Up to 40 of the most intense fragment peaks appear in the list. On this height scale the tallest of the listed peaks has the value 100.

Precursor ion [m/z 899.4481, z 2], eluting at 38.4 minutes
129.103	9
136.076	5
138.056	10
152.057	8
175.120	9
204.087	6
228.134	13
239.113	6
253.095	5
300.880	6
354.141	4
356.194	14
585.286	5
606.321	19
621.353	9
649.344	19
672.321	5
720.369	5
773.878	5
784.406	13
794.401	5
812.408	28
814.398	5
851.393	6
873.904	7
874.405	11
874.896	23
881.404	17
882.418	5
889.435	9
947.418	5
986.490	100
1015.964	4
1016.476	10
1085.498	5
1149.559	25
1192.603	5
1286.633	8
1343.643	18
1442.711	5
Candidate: VQQVGHYPPAN(deam)SSLGSR (likely)
Peak assignments: 175.120 y1 | 606.321 y6 | 889.435 y9 | 986.490 y10 | 1149.559 y11 | 1286.633 y12 | 1343.643 y13 | 672.321 y13^2 | 1442.711 y14 | 228.134 b2 | 356.194 b3 | 649.344 b6 | 812.408 b7 | 794.401 b7-H2O | 621.353 a6 | 136.076 immonium Y

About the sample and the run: This one is from Cricetulus griseus. Recorded for this sample: strain: CHO cells; material: cells; extract: cell surface capture N-glycopeptides (biotin hydrazide, streptavidin, PNGaseF release). Digestion enzyme: trypsin. Measured on Q Exactive HF-X.